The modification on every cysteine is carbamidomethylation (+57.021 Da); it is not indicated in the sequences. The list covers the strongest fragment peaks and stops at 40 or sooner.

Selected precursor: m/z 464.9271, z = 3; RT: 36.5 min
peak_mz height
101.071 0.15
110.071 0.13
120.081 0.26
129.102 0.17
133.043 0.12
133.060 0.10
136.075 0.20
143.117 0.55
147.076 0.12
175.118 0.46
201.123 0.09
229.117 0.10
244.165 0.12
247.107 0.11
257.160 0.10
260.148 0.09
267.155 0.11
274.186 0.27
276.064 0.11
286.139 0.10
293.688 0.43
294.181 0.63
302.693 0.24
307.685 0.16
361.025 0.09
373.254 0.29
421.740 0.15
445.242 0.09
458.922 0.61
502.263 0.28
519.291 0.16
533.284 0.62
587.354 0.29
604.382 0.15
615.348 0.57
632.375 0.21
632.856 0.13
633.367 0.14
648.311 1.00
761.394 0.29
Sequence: QYK[Trimethyl]GIIDCVVR
Certainty: probable
Modified residues: trimethylation on K3
Chemical formula: C62H105N17O17S
Theoretical neutral mass: 1391.7595 Da
Error: -0.0 ppm
Cleavages seen: 8 of 10
Observed mass: 1391.759 Da
Order taken from the database: Y2-G4
Peaks accounted for: [(175.118, "y(1)+"), (274.186, "y(2)+"), (373.254, "y(3)+"), (533.284, "y(4)+"), (648.311, "y(5)+"), (761.394, "y(6)+"), (632.856, "y(10)++"), (519.291, "b(4)+"), (260.148, "b(4)++"), (632.375, "b(5)+"), (257.160, "y(2)-NH3+"), (445.242, "b(3)-NH3+"), (502.263, "b(4)-NH3+"), (615.348, "b(5)-NH3+"), (307.685, "b(5)-H2O++"), (421.740, "b(7)-H2O++"), (101.071, "a(1)+"), (604.382, "a(5)+"), (458.922, "precursor-H2O+++"), (201.123, "int. ID-CO"), (229.117, "int. ID"), (276.064, "int. DC"), (133.043, "C(cam) immonium"), (136.075, "Y immonium")]

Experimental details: Runs compare knockout and wild-type samples across two acquisition batches. The later batch pairs liver and lung samples from individual knockout and wild-type animals; the earlier batch splits samples into H and L groups. Recorded for this sample: material: lung. Digest: trypsin. The fragmentation method was HCD.